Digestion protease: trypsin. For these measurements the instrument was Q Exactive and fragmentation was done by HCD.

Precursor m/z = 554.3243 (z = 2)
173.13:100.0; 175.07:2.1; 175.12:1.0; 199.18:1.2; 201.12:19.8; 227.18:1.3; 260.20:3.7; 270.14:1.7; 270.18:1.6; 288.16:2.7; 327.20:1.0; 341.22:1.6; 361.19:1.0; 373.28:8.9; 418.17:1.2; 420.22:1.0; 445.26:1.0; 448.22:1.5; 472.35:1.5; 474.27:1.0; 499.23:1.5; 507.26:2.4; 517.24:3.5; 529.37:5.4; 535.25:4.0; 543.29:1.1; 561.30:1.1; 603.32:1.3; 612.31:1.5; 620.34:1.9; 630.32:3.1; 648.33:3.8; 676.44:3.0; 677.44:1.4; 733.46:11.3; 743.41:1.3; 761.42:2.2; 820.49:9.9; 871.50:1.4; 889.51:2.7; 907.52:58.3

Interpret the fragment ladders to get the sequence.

The 2+ precursor at m/z 554.3243 corresponds to a neutral mass of 1106.634 Da.

Reading the y ions from the C-terminus, with water plus a proton (19.018) as the start:
y2 260.20: +241.18 = possibly K + L/I
y3 373.28: +113.08 = L/I
y4 472.35: +99.07 = V
y5 529.37: +57.02 = G
y6 676.44: +147.07 = F
y7 733.46: +57.02 = G
y8 820.49: +87.03 = S
y9 907.52: +87.03 = S
What is left from the last y ion to MH+: 200.12 = possibly L/I + S, or T + V

b ions in order from the N-terminus, measured from a proton (1.007):
b2 201.12: +200.11 = possibly L/I + S, or T + V
b3 288.16: +87.04 = S

These singly charged ions give only part of the sequence: <200.11>SSGFGVL<241.18>. L stands for leucine or isoleucine, which have the same mass.

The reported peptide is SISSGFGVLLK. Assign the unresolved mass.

200.11 Da is SI, whose residues add up to 200.116.
241.18 Da is LK, whose residues add up to 241.179.
The peptide's calculated mass is 1106.634 Da.

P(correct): 99%
Fragment matches: 173.13: a2+, 175.07: internal SS, 199.18: internal LL-CO, 201.12: b2+, 227.18: internal LL, 260.20: y2+, 270.14: b3-H2O+, 270.18: internal GVL, 288.16: b3+, 361.19: internal GFGV, 373.28: y3+, 445.26: y9-H2O++, 472.35: y4+, 529.37: y5+, 676.44: y6+, 733.46: y7+, 820.49: y8+, 889.51: y9-H2O+, 907.52: y9+